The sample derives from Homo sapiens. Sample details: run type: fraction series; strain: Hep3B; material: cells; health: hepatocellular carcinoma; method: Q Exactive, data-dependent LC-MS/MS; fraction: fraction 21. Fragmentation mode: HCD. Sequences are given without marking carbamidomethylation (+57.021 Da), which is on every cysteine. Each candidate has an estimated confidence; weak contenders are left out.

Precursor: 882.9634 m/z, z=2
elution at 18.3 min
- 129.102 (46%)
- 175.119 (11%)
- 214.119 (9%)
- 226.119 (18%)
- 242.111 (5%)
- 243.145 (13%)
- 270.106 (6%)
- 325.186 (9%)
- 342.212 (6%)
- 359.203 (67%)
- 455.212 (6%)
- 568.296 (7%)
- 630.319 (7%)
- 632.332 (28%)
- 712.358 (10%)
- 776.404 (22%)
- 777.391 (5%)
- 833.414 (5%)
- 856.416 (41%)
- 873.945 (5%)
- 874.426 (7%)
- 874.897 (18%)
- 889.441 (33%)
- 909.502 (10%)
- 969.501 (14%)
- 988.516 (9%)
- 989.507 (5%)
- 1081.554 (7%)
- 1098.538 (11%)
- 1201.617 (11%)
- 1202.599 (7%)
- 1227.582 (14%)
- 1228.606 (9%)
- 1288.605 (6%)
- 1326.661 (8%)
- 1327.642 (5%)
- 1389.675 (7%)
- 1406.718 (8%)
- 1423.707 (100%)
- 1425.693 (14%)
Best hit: VNKPVEELPEGVDPSR, probability 99%
PTMs: none | Monoisotopic mass: 1763.9054 Da | Error: +3.9 ppm | Matched intensity: 62% | Protein: Villin-1 (VIL1, P09327) | Organism: Homo sapiens
Annotation:
1423.707: y13
359.203: y3
856.416: y8
776.404: y14++
969.501: y9
1227.582: y11
243.145: NK internal
175.119: y1
1098.538: y10
909.502: b8
712.358: y13++
214.119: b2
325.186: b3-NH3
1406.718: b13
1326.661: y12
1389.675: b13-NH3
568.296: b10++
630.319: y6
455.212: PVEE internal
342.212: b3
833.414: y15++
873.945: p-H2O++